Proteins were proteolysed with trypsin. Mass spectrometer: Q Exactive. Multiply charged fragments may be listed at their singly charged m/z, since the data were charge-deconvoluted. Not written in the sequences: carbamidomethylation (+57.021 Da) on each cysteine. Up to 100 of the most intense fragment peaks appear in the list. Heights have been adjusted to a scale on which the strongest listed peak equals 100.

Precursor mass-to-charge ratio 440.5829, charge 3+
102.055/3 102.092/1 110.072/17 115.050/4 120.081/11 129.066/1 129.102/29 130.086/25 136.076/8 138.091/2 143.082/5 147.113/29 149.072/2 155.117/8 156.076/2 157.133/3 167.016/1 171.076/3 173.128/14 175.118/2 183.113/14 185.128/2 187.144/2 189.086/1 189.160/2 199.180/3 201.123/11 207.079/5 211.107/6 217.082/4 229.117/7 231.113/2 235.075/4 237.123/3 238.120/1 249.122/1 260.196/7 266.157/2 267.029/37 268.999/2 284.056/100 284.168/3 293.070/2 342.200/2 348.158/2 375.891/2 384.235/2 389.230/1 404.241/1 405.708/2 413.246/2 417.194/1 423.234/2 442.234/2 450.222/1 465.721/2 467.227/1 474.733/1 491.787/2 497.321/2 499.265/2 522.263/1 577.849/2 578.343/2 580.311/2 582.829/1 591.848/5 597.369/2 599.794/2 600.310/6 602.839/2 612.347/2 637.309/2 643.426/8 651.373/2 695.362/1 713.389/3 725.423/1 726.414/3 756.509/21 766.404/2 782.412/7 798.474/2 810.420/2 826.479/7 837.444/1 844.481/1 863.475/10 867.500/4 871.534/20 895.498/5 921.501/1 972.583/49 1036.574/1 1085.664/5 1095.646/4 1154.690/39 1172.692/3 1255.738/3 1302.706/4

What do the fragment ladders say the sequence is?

At charge 3+, a precursor m/z of 440.5829 gives a neutral mass of 1318.727 Da.

y series, C-terminal residue first, counted from water plus a proton (19.018):
y1 147.113: +128.095 = K
y2 260.196: +113.083 = L/I
y? 643.426: +383.230 = a gap, not read here
y? 756.509: +113.083 = L/I
y? 871.534: +115.025 = D
y? 972.583: +101.049 = T
y? 1085.664: +113.081 = L/I
y? 1172.692: +87.028 = S
Final y -> MH+: 147.04 = M(+15.99)

b series (read from the N-terminus; start 1.007, a proton):
b2 235.075: +234.068 = a gap consistent with M(+15.99) + S
b3 348.158: +113.083 = L/I

The steps fix M[+15.9949]SLTDL<383.230>LK, where a mass stands for residues that they leave open. Mass does not tell L from I, so L stands for either.

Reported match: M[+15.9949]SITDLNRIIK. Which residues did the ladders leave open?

NRI weighs 383.228, for the gap of 383.230.
Peptide mass: 1318.728 Da (calculated).

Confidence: very high
Matched peaks:
147.113  y1
260.196  y2
187.144  y3^2
643.426  y5
756.509  y6
871.534  y7
972.583  y8
1085.664  y9
1172.692  y10
235.075  b2
348.158  b3
129.102  y1-18
130.086  y1-17
1154.690  y10-18
577.849  y10-18^2
578.343  y10-17^2
171.076  b2-64
465.721  b8-17^2
522.263  b9-17^2
207.079  a2
384.235  int(LNR)
497.321  int(LNRI)
499.265  int(DLNR)